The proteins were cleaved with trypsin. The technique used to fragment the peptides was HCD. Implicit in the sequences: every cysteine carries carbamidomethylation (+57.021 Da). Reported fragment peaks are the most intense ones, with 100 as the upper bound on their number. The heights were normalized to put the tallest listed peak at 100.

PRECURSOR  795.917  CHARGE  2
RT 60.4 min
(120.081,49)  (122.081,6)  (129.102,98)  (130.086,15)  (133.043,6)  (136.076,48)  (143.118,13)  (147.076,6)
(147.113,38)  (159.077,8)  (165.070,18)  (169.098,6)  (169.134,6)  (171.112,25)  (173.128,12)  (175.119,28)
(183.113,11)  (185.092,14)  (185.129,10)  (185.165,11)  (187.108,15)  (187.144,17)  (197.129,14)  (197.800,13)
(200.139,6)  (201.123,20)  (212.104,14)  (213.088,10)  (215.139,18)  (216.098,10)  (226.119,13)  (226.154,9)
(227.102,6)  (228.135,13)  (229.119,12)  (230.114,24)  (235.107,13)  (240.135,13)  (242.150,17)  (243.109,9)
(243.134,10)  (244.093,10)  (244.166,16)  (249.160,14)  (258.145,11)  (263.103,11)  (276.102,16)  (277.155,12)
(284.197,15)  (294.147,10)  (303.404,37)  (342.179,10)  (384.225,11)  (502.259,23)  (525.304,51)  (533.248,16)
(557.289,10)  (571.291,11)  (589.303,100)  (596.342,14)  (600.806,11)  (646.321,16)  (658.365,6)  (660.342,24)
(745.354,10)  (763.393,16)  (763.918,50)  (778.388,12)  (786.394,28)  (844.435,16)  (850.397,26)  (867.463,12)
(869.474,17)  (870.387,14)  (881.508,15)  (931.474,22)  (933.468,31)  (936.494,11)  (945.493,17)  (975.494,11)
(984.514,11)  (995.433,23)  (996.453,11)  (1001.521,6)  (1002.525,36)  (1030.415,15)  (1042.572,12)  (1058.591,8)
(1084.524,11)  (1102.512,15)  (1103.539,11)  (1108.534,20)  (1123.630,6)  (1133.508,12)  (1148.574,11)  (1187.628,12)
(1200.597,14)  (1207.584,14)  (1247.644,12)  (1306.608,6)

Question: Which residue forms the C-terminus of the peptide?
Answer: That is lysine (K).

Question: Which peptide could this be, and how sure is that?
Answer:
1) M(ox)QKEITALAPPTM(ox)K (prob. 0.99)

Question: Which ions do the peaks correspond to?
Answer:
147.113  y1+ +K
294.147  y2+ +M(ox)
589.303  y5+ +PPT
660.342  y6+ +A
945.493  y9+ +TAL
1058.591  y10+ +I
1187.628  y11+ +E
658.365  y12++ +K
276.102  b2+ +M(ox)Q
533.248  b4+ +KE
646.321  b5+ +I
931.474  b8+ +TAL
1002.525  b9+ +A
129.102  y1-H2O+
130.086  y1-NH3+
525.304  y5-CH4SO+
571.291  y5-H2O+
596.342  y6-CH4SO+
881.508  y9-CH4SO+
1123.630  y11-CH4SO+
212.104  b2-CH4SO+
984.514  b9-H2O+
763.918  p-CH4SO++

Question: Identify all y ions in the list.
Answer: y1, y2, y5, y6, y9, y10, y11 and y12.

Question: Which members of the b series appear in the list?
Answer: b2, b4, b5, b8 and b9.

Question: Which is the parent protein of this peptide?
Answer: Actin (ACT, Q6UUX0), residues 314 to 327 (not unique: other genes encoding it, 4).

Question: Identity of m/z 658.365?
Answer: Assignment for m/z 658.365: y12++, i.e. the last 12 residues (KEITALAPPTMK), charge 2+.